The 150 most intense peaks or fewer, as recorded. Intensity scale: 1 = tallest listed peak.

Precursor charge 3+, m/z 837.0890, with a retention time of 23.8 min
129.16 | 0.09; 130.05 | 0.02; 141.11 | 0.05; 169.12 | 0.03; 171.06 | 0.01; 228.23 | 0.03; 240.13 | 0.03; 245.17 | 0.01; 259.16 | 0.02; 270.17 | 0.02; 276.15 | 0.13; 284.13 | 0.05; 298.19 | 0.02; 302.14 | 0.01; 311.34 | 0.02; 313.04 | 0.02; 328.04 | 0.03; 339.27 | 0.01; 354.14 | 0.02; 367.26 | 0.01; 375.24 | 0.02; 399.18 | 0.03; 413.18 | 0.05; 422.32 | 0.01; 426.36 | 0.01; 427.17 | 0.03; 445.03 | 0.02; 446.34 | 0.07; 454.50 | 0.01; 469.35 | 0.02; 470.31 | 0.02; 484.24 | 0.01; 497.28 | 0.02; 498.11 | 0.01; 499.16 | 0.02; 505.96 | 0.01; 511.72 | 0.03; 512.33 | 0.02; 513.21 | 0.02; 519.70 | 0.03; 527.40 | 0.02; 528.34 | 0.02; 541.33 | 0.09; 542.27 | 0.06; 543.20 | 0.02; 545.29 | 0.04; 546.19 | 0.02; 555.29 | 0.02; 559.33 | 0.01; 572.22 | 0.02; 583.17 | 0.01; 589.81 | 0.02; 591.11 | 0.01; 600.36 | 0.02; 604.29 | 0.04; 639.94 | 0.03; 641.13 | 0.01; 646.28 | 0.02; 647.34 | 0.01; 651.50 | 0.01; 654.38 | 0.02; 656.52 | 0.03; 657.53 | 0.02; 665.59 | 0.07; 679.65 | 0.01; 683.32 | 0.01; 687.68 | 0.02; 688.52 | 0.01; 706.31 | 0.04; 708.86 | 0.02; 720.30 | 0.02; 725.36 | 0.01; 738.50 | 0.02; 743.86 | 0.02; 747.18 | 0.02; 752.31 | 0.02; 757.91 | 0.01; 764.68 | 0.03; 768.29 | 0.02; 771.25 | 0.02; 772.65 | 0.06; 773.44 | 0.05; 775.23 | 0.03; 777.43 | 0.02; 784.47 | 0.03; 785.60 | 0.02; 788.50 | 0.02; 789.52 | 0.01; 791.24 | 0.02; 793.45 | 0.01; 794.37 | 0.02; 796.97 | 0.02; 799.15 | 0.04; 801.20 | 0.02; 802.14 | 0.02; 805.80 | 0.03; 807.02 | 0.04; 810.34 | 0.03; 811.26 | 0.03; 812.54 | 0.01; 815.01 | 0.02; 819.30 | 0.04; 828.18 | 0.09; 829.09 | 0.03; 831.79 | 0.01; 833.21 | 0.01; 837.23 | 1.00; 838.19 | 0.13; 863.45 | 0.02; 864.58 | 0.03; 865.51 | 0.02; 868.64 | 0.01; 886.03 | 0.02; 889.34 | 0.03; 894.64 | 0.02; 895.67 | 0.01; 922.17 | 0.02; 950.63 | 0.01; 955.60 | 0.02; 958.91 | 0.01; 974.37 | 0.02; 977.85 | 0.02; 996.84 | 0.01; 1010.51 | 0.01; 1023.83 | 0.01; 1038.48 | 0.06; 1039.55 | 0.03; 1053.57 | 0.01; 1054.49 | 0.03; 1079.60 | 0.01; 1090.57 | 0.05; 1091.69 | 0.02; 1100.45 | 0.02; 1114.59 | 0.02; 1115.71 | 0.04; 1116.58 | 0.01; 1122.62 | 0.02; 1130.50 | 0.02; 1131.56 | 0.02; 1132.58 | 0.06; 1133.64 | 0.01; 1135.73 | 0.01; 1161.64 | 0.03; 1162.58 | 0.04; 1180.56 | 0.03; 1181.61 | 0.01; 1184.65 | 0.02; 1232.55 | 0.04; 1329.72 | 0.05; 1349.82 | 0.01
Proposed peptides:
1) AAPADEVKPAETPAANSDQTVAVKE (prob. 0.99)
Mods: none; Molecular formula: C106H173N29O41; Theoretical neutral mass: 2508.2344 Da; Intensity explained: 16%; Bond coverage: 14 of 24; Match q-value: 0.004; Protein: Brain abundant membrane attached signal protein 1 (BASP1, A0A8D0PSH7); Neutral mass: 2508.245 Da; Order taken from the database: A1-P3, A4-E6, P9-E11, N16-D18, Q19-T20, K24-E25
Fragment annotation:
240.13 → b3
259.16 → y2-NH3
276.15 → y2
375.24 → y3
446.34 → y4
545.29 → y5
555.29 → b6
591.11 → b12++
654.38 → b7
665.59 → y13++
864.58 → y17++
868.64 → b18++
1079.60 → b11
1090.57 → y10
1091.69 → y10 isotope
1135.73 → y22++
1161.64 → y11
1162.58 → b12-H2O
1180.56 → b12
1181.61 → b12 isotope
1232.55 → y12
1329.72 → y13

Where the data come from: Sample from Sus scrofa domesticus. Extracellular vesicles isolated by differential ultracentrifugation and 0.22 µm filtration; lysed in 8 M urea, trypsin digested; nano-LC C18 75 min gradient on UltiMate 3000 coupled to Orbitrap Fusion Lumos, positive mode, data-dependent acquisition. Sample details: strain: Duroc; material: seminal plasma extracellular vesicles; method: nano-LC C18, Orbitrap Fusion Lumos, positive mode, data-dependent acquisition. Digestion: trypsin. For these spectra the fragmentation method was HCD. The fragment scans are low resolution (about ±0.5 m/z).